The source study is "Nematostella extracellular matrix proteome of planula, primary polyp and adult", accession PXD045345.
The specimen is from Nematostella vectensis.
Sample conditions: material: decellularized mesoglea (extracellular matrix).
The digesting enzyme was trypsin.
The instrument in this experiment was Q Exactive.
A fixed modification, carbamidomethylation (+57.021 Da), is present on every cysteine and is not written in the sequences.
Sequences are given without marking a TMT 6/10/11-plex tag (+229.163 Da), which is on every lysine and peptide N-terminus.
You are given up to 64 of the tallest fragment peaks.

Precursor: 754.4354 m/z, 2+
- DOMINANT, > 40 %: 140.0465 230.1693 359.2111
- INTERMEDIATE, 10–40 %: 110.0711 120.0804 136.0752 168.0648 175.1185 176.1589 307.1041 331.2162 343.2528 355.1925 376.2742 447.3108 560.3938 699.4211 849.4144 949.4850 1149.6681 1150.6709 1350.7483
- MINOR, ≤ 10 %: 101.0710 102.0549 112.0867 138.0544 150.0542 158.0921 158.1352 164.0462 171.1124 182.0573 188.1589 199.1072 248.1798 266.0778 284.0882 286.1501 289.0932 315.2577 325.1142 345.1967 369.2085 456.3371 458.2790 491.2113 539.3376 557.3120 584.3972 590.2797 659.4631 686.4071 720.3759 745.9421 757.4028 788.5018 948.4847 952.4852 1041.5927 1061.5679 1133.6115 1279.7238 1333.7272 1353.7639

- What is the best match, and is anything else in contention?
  {"EPTYEVLAK": 0.90}

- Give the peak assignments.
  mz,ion
102.0549,immonium E
136.0752,immonium Y
230.1693,cleaved tag
331.2162,a(1)
359.2111,b(1)
376.2742,y(1)
447.3108,y(2)
491.2113,PTYE internal
557.3120,b(3)
560.3938,y(3)
590.2797,PTYEV internal
659.4631,y(4)
720.3759,b(4)
788.5018,y(5)
849.4144,b(5)
948.4847,b(6)
1061.5679,b(7)
1149.6681,y(8)